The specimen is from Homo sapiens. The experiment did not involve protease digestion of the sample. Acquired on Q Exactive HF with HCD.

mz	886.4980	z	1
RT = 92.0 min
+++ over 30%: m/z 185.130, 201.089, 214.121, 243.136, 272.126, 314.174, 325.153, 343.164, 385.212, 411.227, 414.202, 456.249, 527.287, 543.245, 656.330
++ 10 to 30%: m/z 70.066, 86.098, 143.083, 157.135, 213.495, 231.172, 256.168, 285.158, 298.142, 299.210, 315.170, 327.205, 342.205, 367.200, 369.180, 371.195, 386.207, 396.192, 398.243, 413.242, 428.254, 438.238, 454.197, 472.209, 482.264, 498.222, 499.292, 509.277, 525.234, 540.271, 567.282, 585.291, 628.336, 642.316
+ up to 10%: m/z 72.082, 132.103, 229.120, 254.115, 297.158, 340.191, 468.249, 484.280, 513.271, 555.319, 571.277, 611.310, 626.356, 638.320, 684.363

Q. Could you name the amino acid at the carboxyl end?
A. Leucine or isoleucine, written L/I.

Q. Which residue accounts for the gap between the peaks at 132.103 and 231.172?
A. Here the gap is 99.069, a match for valine (V) with its residue mass of 99.068.

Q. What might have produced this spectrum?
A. AEAAALEVL (0.99)

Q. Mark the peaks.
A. immonium V (72.082), immonium L/I (86.098), y1 (132.103), b2 (201.089), int AAA (214.121), y2 (231.172), int AAL (256.168), b3 (272.126), int ALE (314.174), a4 (315.170), b4-H2O (325.153), int AAAL (327.205), y3-H2O (342.205), b4 (343.164), int AALE (385.212), a5 (386.207), b5-H2O (396.192), int ALEV (413.242), b5 (414.202), a6 (499.292), b6-H2O (509.277), b6 (527.287), a7 (628.336), b7-H2O (638.320), b7 (656.330)

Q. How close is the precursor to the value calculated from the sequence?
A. Calculated m/z 886.4880 implies an error of +11.3 ppm.